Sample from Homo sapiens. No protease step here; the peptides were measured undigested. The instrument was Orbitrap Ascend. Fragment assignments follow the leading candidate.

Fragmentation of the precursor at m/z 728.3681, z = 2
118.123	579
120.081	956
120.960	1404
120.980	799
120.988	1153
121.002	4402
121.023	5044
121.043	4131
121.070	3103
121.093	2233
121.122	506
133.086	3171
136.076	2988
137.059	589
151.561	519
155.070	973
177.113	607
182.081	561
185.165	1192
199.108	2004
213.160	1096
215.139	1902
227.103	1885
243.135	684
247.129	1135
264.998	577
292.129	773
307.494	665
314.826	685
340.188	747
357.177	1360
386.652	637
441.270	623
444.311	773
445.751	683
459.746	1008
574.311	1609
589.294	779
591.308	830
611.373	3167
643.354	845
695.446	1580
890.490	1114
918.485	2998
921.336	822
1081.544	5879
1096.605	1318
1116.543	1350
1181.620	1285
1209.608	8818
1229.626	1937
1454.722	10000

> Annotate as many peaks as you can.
[(120.08, "imm F"), (136.08, "imm Y"), (199.11, "a2"), (227.10, "b2"), (247.13, "y2"), (340.19, "b3"), (357.18, "y3-H2O"), (459.75, "b7++"), (643.35, "b5"), (890.49, "a7"), (918.49, "b7"), (1081.54, "b8"), (1116.54, "y8"), (1209.61, "b9"), (1229.63, "y9")]

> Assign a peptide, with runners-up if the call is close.
PELFRQFYQLD, very strong, 99%

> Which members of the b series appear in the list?
b2, b3, b5, b7, b8 and b9.